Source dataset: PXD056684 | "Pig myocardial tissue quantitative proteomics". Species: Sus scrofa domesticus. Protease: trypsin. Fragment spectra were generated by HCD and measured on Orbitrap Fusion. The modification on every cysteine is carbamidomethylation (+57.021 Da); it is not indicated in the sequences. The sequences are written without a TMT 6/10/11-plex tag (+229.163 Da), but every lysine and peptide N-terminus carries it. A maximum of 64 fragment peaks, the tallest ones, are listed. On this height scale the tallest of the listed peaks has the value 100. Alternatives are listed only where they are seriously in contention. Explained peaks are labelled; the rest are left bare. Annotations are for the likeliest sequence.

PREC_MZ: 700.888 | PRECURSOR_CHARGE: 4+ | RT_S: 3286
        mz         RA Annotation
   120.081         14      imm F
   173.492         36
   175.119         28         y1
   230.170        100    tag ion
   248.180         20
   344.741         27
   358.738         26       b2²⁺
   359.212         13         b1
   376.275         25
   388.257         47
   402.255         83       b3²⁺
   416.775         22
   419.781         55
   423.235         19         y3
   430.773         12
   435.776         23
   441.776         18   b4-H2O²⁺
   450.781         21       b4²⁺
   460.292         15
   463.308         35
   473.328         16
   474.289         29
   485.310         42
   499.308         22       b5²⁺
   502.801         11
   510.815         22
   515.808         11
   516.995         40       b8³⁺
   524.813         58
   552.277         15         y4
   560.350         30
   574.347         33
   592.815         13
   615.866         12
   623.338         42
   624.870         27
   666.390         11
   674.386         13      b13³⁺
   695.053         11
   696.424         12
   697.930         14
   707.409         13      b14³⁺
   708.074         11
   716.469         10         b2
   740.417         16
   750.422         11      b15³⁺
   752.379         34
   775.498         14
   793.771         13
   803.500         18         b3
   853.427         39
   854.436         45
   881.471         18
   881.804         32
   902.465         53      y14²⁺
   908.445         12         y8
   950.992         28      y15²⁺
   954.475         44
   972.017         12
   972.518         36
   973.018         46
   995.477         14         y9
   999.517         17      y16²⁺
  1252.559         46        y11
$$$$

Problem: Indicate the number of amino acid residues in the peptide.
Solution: 19 residues in total.

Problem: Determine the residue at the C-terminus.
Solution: Residue: arginine (R).

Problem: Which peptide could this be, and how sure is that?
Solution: EKSPPPPKPCSGAVEETFR
Probability: 0.99
Probably mixed in: KSWSTVTTECSK/3 at m/z 701.06, with y1 376.28, y2 463.31, y3 623.34, y4 752.38, y5 853.43, y6 954.48